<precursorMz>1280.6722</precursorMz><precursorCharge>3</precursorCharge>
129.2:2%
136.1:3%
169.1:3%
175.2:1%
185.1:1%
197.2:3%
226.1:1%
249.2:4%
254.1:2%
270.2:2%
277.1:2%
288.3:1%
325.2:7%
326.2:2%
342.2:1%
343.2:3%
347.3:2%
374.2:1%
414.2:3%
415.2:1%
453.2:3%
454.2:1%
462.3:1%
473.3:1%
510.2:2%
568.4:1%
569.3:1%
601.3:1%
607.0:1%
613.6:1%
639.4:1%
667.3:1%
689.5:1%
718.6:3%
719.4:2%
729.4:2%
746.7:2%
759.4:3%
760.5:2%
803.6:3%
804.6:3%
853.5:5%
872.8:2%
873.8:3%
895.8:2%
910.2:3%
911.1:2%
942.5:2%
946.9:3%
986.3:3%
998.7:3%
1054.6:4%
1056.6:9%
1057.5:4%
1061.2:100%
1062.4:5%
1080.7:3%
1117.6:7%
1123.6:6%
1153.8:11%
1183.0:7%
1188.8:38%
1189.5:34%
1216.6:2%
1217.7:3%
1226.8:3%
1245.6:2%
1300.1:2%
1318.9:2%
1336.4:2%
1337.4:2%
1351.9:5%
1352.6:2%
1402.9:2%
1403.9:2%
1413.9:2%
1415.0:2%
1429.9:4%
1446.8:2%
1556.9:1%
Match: YIPVQQGPVGVNVTYGGDHIPKSPFSVGVSPSLDLSK as its M+1 isotope
How sure: 0.35
Close rivals: YIPVQQGPVGVN(deam)VTYGGDHIPKSPFSVGVSPSLDLSK - 0.10
Peak identities for the leading candidate:
249.2	a2
277.1	b2
759.4	y7
1188.8	y12

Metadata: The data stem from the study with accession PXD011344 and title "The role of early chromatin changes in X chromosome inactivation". The sample under study is from Mus musculus. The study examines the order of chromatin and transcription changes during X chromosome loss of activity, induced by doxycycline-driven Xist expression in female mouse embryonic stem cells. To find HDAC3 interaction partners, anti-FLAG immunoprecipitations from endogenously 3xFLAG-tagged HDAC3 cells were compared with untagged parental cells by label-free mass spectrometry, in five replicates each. Experimental condition: strain: TX1072 female embryonic stem cell line or derived clone; material: embryonic stem cell nuclear extract; extract: anti-FLAG immunoprecipitation, on-bead digest. Digestion of the proteins employed trypsin. Measured on Orbitrap Fusion (HCD). Fragment tolerance: 0.5 m/z.